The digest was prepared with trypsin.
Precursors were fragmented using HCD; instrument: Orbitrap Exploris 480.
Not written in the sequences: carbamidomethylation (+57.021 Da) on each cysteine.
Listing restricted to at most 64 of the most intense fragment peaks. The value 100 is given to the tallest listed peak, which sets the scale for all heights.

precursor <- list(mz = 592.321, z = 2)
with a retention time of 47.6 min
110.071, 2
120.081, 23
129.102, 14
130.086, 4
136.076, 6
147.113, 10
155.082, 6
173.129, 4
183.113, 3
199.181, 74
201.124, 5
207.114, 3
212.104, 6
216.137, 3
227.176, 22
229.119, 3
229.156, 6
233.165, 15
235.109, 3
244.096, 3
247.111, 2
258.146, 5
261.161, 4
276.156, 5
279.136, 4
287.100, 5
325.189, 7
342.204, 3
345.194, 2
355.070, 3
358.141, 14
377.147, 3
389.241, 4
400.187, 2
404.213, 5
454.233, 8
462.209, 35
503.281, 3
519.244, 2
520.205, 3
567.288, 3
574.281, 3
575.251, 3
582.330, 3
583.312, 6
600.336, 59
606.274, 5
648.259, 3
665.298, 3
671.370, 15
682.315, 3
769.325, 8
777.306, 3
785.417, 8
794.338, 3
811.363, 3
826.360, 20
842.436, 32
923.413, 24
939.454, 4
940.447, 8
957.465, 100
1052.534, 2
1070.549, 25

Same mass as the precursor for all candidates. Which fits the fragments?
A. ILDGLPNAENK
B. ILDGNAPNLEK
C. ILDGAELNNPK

It's B: ILDGNAPNLEK. Matched b and y ions by option: 8 for A, 12 for B and 7 for C.

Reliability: very strong
Peak identities: 129.102 = y1-H2O, 130.086 = y1-NH3, 147.113 = y1, 199.181 = a2, 201.124 = internal LD-CO, 212.104 = internal PN, 227.176 = b2, 229.119 = internal LD, 258.146 = y2-H2O, 276.156 = y2, 287.100 = internal DGN, 325.189 = internal PNL, 342.204 = b3, 389.241 = y3, 454.233 = internal PNLE, 503.281 = y4, 582.330 = y5-H2O, 583.312 = parent-H2O²⁺, 600.336 = y5, 671.370 = y6, 785.417 = y7, 842.436 = y8, 939.454 = y9-H2O, 957.465 = y9, 1052.534 = y10-H2O, 1070.549 = y10